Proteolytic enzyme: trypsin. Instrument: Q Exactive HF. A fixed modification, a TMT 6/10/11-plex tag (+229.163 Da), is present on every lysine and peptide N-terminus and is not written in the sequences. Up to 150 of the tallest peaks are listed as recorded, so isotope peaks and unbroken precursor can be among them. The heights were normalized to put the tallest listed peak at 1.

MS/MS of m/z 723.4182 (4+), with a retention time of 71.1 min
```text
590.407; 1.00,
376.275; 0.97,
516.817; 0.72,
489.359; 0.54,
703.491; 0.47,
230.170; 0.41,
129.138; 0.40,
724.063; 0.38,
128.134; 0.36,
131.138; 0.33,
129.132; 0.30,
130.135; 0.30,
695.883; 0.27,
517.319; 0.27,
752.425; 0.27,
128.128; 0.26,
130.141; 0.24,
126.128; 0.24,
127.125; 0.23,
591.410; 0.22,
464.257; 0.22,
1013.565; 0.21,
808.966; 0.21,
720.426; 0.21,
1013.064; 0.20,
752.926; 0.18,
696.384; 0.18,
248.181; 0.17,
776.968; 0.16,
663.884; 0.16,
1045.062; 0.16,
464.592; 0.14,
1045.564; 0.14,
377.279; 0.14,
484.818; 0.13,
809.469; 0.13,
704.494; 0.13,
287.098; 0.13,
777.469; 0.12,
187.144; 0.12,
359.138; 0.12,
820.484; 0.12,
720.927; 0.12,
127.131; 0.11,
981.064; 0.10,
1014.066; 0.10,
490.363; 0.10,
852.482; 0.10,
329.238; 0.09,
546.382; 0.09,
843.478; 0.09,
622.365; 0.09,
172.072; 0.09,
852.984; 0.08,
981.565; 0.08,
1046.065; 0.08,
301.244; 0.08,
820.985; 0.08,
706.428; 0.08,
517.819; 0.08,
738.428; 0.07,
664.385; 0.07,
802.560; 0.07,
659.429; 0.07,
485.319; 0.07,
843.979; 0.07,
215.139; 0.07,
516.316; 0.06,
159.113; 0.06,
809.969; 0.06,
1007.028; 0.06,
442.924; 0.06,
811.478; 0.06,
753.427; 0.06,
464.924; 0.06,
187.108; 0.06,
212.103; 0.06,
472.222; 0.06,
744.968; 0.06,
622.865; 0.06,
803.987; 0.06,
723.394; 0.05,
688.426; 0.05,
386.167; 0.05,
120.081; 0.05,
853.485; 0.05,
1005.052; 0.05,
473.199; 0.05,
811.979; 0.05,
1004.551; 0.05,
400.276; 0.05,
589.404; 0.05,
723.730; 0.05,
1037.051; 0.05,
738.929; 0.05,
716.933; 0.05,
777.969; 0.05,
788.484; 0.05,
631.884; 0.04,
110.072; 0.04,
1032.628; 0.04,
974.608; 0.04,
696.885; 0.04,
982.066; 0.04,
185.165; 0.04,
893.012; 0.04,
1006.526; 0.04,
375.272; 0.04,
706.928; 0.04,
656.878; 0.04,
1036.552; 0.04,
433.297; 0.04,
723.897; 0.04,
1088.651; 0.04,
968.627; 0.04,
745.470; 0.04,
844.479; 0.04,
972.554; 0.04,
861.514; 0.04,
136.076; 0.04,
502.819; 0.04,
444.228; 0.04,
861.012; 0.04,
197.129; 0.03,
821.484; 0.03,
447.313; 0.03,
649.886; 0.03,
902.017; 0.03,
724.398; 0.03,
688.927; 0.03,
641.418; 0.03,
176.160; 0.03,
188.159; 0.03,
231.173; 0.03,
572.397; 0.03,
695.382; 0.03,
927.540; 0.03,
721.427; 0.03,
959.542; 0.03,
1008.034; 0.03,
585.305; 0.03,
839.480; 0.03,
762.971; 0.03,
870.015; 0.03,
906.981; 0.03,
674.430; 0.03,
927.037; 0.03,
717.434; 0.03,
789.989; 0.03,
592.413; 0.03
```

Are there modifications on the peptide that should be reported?
Yes, the peptide carries oxidation on M4 and oxidation on M9.

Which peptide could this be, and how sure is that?
VAGM[Oxidation]AKPNM[Oxidation]IISVNGDVITIK - very high, 99%

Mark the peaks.
126.128 reporter ion; 127.125 reporter ion; 127.131 reporter ion; 128.128 reporter ion; 128.134 reporter ion; 129.132 reporter ion; 129.138 reporter ion; 130.135 reporter ion; 130.141 reporter ion; 131.138 reporter ion; 159.113 int(SV-CO); 172.072 int(NG); 187.108 int(SV); 187.144 int(IT-CO); 197.129 int(IT-H2O); 212.103 int(PN); 215.139 int(IT); 230.170 whole tag; 231.173 whole tag M+1; 287.098 int(NGD); 301.244 a(1); 329.238 b(1); 359.138 int(PNM[Oxidation]); 376.275 y(1); 377.279 y(1) M+1; 386.167 int(VNGD); 400.276 b(2); 472.222 int(PNM[Oxidation]I); 489.359 y(2); 490.363 y(2) M+1; 516.817 b(6)^2+; 517.319 b(6)^2+ M+1; 517.819 b(6)^2+ M+2; 572.397 y(3)-H2O; 585.305 int(PNM[Oxidation]II); 590.407 y(3); 591.410 y(3) M+1; 592.413 y(3) M+2; 622.365 b(8)^2+; 622.865 b(8)^2+ M+1; 695.883 b(9)^2+; 696.384 b(9)^2+ M+1; 696.885 b(9)^2+ M+2; 703.491 y(4); 704.494 y(4) M+1; 752.425 b(10)^2+; 752.926 b(10)^2+ M+1; 753.427 b(10)^2+ M+2; 802.560 y(5); 808.966 b(11)^2+; 809.469 b(11)^2+ M+1; 809.969 b(11)^2+ M+2; 843.478 b(12)-H2O^2+; 843.979 b(12)-H2O^2+ M+1; 844.479 b(12)-H2O^2+ M+2; 852.482 b(12)^2+; 852.984 b(12)^2+ M+1; 853.485 b(12)^2+ M+2; 893.012 b(13)-H2O^2+; 902.017 b(13)^2+; 968.627 b(6)-CH4SO; 974.608 y(7); 1032.628 b(6); 1036.552 b(16)-NH3^2+; 1037.051 b(16)-NH3^2+ M+1; 1045.062 b(16)^2+; 1045.564 b(16)^2+ M+1; 1046.065 b(16)^2+ M+2; 1088.651 y(8)

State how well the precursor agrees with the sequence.
The expected m/z is 723.4233, making the error -7.0 ppm.

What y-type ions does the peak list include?
y1, y2, y3, y4, y5, y7 and y8.

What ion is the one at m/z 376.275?
The ion observed at m/z 376.275 is y(1). It represents the last residue (K), charge 1+.

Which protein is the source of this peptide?
Fatty acid binding protein 4 (FABP4, A0A3Q2L425), residues 33 to 53.